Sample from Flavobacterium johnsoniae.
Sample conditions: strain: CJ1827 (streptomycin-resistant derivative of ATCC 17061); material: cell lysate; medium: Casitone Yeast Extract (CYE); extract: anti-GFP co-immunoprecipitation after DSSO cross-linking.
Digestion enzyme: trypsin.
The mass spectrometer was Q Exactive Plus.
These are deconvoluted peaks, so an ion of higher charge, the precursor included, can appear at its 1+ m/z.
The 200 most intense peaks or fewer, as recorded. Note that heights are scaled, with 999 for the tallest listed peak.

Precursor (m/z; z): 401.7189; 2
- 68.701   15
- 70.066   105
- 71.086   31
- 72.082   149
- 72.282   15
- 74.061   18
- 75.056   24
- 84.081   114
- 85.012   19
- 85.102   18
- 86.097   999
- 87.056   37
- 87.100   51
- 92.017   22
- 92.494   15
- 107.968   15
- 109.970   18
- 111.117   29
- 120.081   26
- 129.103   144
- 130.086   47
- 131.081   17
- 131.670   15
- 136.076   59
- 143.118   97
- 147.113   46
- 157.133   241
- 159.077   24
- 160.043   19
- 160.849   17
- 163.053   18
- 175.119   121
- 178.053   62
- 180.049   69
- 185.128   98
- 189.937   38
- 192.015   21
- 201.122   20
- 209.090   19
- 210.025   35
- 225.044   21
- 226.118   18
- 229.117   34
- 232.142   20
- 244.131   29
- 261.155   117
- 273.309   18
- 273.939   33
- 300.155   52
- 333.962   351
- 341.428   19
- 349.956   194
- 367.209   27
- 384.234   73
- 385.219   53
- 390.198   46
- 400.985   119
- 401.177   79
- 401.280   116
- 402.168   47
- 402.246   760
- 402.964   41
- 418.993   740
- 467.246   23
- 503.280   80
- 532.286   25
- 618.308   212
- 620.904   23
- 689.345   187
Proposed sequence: LADLENK (confidence 99%)
Modifications: none | Formula: C34H59N9O13 | Calculated monoisotopic mass: 801.4232 Da | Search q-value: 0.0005 | Measured neutral mass: 801.423 Da | Order not fixed by the main ion series: none
Fragment assignments:
86.097: Imm-L/I
157.133: a2
618.308: y5
689.345: y6
129.103: y1-H2O
261.155: y2
84.081: Imm-K-NH3
185.128: b2
503.280: y4
300.155: b3
87.100: Imm-L/I isotope
130.086: y1-NH3
390.198: y3
147.113: y1
87.056: Imm-N
229.117: internal-DL
244.131: y2-NH3
201.122: internal-DL-CO